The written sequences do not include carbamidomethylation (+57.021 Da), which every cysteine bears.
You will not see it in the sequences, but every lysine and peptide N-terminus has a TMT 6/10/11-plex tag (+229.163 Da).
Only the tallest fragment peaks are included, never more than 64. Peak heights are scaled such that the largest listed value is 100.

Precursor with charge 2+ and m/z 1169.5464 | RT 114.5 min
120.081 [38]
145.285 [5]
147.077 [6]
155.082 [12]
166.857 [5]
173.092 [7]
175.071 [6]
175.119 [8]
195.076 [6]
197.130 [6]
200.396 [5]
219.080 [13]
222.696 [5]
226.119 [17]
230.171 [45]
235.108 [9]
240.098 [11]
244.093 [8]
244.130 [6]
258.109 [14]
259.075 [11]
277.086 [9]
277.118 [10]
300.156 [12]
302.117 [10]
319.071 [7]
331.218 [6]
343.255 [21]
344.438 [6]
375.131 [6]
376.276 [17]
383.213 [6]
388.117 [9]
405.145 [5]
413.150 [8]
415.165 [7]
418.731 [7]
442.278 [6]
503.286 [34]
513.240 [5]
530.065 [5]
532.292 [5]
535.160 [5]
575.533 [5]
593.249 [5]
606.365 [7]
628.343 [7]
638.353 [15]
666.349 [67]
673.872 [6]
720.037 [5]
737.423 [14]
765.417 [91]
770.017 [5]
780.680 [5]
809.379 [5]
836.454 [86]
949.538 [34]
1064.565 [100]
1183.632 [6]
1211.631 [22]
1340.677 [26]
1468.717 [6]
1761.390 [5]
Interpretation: LCYVALDFEQEM(+15.99)ATAASSS, 99%
PTMs: oxidation on M12 | Monoisotopic mass: 2337.0708 Da | Precursor error: +3.2 ppm | Intensity explained: 75% | Observed mass: 2337.078 Da
Assigned peaks:
120.081 [38] (Imm-F)
145.285 [5] (?)
147.077 [6] (?)
155.082 [12] (AT-H2O internal)
166.857 [5] (?)
173.092 [7] (AT internal)
175.071 [6] (y2-H2O)
175.119 [8] (?)
195.076 [6] (?)
197.130 [6] (?)
200.396 [5] (?)
219.080 [13] (M(+15.99)A internal)
222.696 [5] (?)
226.119 [17] (ATA-H2O internal)
230.171 [45] (tag ion)
235.108 [9] (?)
240.098 [11] (EQ-H2O internal)
244.093 [8] (?)
244.130 [6] (ATA internal)
258.109 [14] (EQ internal)
259.075 [11] (EM(+15.99)-H2O internal)
277.086 [9] (EM(+15.99) internal)
277.118 [10] (FE internal)
300.156 [12] (ALD internal)
302.117 [10] (?)
319.071 [7] (?)
331.218 [6] (?)
343.255 [21] (b1)
344.438 [6] (?)
375.131 [6] (?)
376.276 [17] (?)
383.213 [6] (?)
388.117 [9] (?)
405.145 [5] (QEM(+15.99) internal)
413.150 [8] (?)
415.165 [7] (?)
418.731 [7] (?)
442.278 [6] (?)
503.286 [34] (b2)
513.240 [5] (?)
530.065 [5] (?)
532.292 [5] (?)
535.160 [5] (?)
575.533 [5] (?)
593.249 [5] (?)
606.365 [7] (?)
628.343 [7] (?)
638.353 [15] (a3)
666.349 [67] (b3)
673.872 [6] (?)
720.037 [5] (?)
737.423 [14] (a4)
765.417 [91] (b4)
770.017 [5] (?)
780.680 [5] (?)
809.379 [5] (?)
836.454 [86] (b5)
949.538 [34] (b6)
1064.565 [100] (b7)
1183.632 [6] (a8)
1211.631 [22] (b8)
1340.677 [26] (b9)
1468.717 [6] (?)
1761.390 [5] (?)

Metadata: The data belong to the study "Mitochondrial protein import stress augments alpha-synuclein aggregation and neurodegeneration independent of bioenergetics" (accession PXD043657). The sample analysed here came from Mus musculus. Recorded for this sample: material: spinal cord, Triton X-100 insoluble fraction; extract: 0.5% Triton X-100 insoluble fraction. Proteins were digested with trypsin. The instrument used was Orbitrap Fusion Lumos.